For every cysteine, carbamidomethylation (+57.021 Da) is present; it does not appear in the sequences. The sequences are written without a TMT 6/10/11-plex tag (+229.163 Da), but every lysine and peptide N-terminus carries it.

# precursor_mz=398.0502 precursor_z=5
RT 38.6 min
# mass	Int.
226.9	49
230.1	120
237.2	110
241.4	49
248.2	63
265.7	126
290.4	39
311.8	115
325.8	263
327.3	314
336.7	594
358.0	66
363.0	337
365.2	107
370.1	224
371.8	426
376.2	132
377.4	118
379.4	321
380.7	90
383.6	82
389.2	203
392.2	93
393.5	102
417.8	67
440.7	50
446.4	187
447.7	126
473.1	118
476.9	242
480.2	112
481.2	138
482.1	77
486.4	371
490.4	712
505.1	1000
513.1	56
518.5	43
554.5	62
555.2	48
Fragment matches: 376.2 y1 | 473.1 y2 | 237.2 y2^2 | 490.4 y7^2 | 327.3 y7^3 | 325.8 b4^2
Putative peptide: LLGHKPSQHGPK
Probability: 85%
Chemical formula: C82[13C]12H155N22[15N]3O21 | Theoretical neutral mass: 1985.2143 Da | Mass error: +0.2 ppm | Share of listed intensity explained: 22% | From protein: Ubiquitin carboxyl-terminal hydrolase 30 (Usp30, Q3UN04) | Location: 358-369 | Order not shown by the fragments: L1-H4, P6-G10

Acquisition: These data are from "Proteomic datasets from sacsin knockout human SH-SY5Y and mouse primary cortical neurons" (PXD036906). The sample was taken from Mus musculus. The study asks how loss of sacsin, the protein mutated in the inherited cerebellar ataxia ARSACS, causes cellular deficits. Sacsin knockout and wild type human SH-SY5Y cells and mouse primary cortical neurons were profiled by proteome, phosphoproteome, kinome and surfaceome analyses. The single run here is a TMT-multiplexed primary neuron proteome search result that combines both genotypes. Proteolytic enzyme: trypsin. Precursor fragmentation: CID. Low-resolution MS/MS; allow 0.5 m/z on fragment masses.